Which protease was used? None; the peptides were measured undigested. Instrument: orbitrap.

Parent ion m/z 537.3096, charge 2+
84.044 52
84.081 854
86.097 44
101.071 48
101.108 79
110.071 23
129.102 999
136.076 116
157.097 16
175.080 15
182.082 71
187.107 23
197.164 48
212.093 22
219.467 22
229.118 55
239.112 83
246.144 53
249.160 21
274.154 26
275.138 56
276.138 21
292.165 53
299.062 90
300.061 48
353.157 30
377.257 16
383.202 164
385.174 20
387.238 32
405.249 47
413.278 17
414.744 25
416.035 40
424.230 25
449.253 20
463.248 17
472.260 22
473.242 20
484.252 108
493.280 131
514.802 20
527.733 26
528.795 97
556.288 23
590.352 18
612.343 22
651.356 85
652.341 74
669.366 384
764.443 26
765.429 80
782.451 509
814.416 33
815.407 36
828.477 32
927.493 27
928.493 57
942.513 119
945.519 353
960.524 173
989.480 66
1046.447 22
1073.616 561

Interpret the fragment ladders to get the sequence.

Taking the precursor at m/z 537.3096 with its charge of 2+, we get a neutral mass of 1072.605 Da.

Stepping through the y ions from the C-terminus, beginning from water plus a proton (19.018):
y2 246.144: +227.126 = maybe A + R, or L/I + N, or Q + V; order not shown
y3 383.202: +137.058 = H
y4 484.252: +101.050 = T
y5 612.343: +128.091 = K
y6 669.366: +57.023 = G
y7 782.451: +113.085 = L/I
y8 945.519: +163.068 = Y
Step from the final y ion to the whole peptide (MH+): 128.09 = K

Series: b; read from: N-terminus; start: a proton (1.007):
b2 292.165: +291.158 = maybe K + Y; order not shown
b3 405.249: +113.084 = L/I
b(n) 828.477: +423.228 = a gap, left open
b(n) 942.513: +114.036 = N
Between the last b ion and the whole peptide (MH+ - H2O): 113.09 = L/I

Peptide: KYLGKTHNL | calculated mass: 1072.603 Da. Telling L from I takes more than these masses.

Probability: 99%
Ion assignments:
  84.081 Imm-K-NH3
  782.451 y7
  669.366 y6
  945.519 y8
  383.202 y3
  942.513 b8
  136.076 Imm-Y
  484.252 y4
  528.795 precursor-NH3 2+
  651.356 y6-H2O
  239.112 internal-TH
  765.429 y7-NH3
  101.108 a1
  652.341 y6-NH3
  928.493 y8-NH3
  275.138 b2-NH3
  229.118 y2-NH3
  246.144 y2
  292.165 b2
  405.249 b3
  86.097 Imm-L/I
  387.238 b3-H2O
  828.477 b7
  353.157 internal-THN
  927.493 y8-H2O
  764.443 y7-H2O
  274.154 b2-H2O
  414.744 b7 2+
  424.230 internal-GKTH
  110.071 Imm-H
  612.343 y5
  463.248 b8-NH3 2+
  377.257 a3